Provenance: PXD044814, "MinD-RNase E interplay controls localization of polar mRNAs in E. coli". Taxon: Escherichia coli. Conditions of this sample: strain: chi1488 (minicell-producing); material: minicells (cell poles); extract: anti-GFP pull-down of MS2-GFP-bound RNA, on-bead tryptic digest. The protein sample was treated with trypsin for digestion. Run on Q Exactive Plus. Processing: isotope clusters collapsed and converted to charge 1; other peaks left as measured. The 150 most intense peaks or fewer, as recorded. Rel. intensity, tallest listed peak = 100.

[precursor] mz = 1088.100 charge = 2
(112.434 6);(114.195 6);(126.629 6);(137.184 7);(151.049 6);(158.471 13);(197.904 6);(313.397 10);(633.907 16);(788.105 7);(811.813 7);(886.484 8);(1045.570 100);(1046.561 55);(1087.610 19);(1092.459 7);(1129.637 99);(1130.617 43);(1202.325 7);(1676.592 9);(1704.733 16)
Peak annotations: 1130.617 [y11+] | 1045.570 [b10+]
Leading candidate: RSQAIHAPALDRGAALGALMR - possible
Precursor neutral mass: 2174.185 Da